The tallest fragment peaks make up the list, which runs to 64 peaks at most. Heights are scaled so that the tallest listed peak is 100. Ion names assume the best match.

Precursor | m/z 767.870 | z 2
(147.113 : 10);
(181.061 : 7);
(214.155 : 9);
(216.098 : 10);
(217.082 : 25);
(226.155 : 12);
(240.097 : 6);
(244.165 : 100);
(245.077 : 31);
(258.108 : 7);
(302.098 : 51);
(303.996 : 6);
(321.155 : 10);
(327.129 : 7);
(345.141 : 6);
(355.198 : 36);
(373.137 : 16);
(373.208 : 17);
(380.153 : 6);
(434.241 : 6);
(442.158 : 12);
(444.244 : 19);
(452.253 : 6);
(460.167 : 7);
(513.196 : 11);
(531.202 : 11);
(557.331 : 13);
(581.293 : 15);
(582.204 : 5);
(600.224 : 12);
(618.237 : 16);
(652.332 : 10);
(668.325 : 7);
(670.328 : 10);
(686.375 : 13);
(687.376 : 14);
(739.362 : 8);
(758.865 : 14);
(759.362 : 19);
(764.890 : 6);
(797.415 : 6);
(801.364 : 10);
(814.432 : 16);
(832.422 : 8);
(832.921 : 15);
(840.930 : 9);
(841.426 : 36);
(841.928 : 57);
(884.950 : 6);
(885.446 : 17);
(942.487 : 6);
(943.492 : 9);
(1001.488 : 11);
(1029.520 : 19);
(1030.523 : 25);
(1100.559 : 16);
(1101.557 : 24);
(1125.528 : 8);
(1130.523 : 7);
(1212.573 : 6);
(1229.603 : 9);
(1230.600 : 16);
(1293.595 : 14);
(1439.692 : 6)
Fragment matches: 670.328 (y6), 801.364 (y7 +M), 1001.488 (y9 +SL), 1130.523 (y10 +E), 1293.595 (y11 +Y), 214.155 (a2), 758.865 (prec-H2O^2), 759.362 (prec-NH3^2)
Proposed peptides:
1. QLYESLMEAHASR 90%
Molecular formula: C65H103N19O22S; Monoisotopic mass: 1533.7246 Da; Matched intensity: 10%; Bond coverage: 5 of 12; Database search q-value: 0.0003; Protein: Protein MIX23 (MIX23, A4FUI1)
Looks chimeric with: DEGASASPGPSLEASQQELAEPK (3+, m/z 766.70): 147.113 (y1), 244.165 (y2), 245.077 (b2), 302.098 (b3), 373.137 (b4), 373.208 (y3), 444.244 (y4), 460.167 (b5), 531.202 (b6), 557.331 (y5), 618.237 (b7), 686.375 (y6), 814.432 (y7), 942.487 (y8), 1029.520 (y9), 1100.559 (y10), 1229.603 (y11)

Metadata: The biological source of the sample is Bos taurus. Recorded for this sample: material: testes parenchyma. Digested with trypsin. Fragment spectra were generated by HCD and measured on Q Exactive.